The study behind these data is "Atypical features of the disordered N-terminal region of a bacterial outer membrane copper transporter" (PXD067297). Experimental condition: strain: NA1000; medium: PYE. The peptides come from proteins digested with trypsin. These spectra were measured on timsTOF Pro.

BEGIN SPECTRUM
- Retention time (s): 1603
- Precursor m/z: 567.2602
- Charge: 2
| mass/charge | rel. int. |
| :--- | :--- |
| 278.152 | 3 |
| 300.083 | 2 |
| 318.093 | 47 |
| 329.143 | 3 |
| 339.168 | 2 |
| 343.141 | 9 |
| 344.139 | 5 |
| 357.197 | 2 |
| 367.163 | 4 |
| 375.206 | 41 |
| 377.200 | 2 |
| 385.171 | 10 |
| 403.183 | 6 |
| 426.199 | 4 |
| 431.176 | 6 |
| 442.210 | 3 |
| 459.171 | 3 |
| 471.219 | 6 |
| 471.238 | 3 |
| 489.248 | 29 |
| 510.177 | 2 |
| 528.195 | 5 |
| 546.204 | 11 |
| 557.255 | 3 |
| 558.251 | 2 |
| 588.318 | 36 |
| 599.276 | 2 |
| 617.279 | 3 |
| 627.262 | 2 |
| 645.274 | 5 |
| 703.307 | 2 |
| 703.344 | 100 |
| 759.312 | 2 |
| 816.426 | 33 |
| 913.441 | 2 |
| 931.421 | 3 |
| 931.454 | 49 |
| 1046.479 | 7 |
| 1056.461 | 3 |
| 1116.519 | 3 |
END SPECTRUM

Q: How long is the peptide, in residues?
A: 10 amino acid residues.

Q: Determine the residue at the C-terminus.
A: Lysine, written K.

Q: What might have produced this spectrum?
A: SDDLDVNPMK (prob. 99%)

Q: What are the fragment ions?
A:
ion	m/z
y_2	278.15
y_3	375.21
y_4	489.25
y_5	588.32
y_6	703.34
y_7	816.43
y_8	931.45
y_9	1046.48
b_3	318.09
b_4	431.18
b_5	546.20
b_6	645.27
b_7	759.31
y_3-H2O	357.20
y_4-H2O	471.24
y_8-H2O	913.44
b_3-H2O	300.08
b_5-H2O	528.20
b_6-H2O	627.26
a_4	403.18
a_6	617.28
p-H2O²⁺	558.25
internal DVN	329.14
internal NPM	343.14
internal DVNP	426.20
internal VNPM	442.21
internal DDLD	459.17